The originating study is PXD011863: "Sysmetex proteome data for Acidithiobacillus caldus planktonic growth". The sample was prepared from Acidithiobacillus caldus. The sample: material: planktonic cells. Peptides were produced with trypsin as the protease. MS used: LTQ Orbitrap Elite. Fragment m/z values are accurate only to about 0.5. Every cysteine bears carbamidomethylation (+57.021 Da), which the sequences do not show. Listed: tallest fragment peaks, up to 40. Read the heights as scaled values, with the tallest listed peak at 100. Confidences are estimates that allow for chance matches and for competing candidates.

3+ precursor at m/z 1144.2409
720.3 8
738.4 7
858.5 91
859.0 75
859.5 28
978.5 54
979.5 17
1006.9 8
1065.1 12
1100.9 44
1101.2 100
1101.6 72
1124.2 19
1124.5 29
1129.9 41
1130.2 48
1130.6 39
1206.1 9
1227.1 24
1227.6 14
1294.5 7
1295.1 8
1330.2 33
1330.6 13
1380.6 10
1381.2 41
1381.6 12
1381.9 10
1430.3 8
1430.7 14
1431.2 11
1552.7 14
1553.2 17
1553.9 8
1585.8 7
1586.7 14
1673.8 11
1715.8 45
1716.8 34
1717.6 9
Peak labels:
| m/z | ion |
|---|---|
| 978.5 | y9 |
| 1065.1 | y20 2+ |
| 1295.1 | y24 2+ |
| 1330.2 | y25 2+ +A |
| 1380.6 | y26 2+ +T |
| 1430.3 | y27 2+ +V |
| 1553.2 | y30 2+ +SGT |
| 1101.2 | y32 3+ +PV |
| 1227.1 | b24 2+ |
| 858.5 | y16 2+ or b17 2+ |
| 1715.8 | b17 or y16 |
| 979.5 | y9 13C |
Putative IDs: {"(+43.01)-SPVSGTVTATNEDVAKDPGLINKDPYGSGWIAK": "very weak, 35%", "other": "moderate, 65%"}
Neutral mass: 3429.701 Da